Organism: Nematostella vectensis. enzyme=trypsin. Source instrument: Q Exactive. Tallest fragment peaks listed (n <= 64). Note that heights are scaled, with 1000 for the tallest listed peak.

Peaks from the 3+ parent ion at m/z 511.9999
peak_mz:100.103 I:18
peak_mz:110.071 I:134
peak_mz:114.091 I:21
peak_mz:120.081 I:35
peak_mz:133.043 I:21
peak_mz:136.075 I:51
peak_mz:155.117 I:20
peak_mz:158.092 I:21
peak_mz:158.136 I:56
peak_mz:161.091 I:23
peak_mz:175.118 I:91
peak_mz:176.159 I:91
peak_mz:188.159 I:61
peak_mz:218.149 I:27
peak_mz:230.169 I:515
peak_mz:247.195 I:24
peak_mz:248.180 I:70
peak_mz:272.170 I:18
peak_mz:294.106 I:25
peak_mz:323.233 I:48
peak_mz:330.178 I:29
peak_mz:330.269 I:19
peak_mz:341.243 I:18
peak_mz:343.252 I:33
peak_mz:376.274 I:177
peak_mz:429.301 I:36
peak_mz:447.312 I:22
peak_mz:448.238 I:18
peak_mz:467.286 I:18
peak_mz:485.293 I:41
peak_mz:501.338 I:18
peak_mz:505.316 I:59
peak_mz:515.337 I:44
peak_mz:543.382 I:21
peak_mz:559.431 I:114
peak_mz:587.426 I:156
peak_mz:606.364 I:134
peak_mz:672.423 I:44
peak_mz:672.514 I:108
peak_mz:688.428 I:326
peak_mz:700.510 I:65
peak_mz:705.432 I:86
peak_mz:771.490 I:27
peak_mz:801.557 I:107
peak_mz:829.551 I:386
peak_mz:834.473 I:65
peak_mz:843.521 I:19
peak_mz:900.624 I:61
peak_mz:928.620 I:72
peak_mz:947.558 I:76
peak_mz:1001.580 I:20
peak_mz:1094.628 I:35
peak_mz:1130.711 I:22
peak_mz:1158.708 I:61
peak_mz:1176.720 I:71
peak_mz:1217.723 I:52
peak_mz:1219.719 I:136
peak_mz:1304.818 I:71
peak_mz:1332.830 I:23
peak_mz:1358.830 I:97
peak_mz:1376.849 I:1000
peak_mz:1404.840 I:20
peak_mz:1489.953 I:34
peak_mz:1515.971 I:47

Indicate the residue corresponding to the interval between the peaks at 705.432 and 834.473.
The distance between the peaks is 129.041, which fits the residue mass of glutamate (E), 129.043.

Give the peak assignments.
y1 +K[TMT6plex] 376.274, y2 +E 505.316, y3 +T 606.364, y4 +V 705.432, y5 +E 834.473, y6 +I 947.558, b1 +[TMT6plex]-K[TMT6plex] 587.426, b2 +I 700.510, b3 +E 829.551, b4 +V 928.620, b5++ +T 515.337, b6 +E 1158.708, a1 559.431, a2 672.514, a3 801.557, a4 900.624, a6 1130.711, tag ion 230.169

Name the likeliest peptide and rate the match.
[TMT6plex]-K[TMT6plex]IEVTEK[TMT6plex]
Match confidence: very likely
Competing matches: [TMT6plex]-K[TMT6plex]LEVTEK[TMT6plex] [long shot]
I/L variants: identical fragment masses.

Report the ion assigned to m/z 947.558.
Assignment for m/z 947.558: y6, i.e. the last 6 residues (IEVTEK), charge 1+.

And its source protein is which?
Gelsolin-like domain-containing protein (NEMVEDRAFT_v1g98719, A7RZ87), residues 181 to 187 (not unique: other genes encoding it, 1).

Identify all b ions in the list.
b1, b2, b3, b4, b5 and b6.

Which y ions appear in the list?
y1, y2, y3, y4, y5 and y6.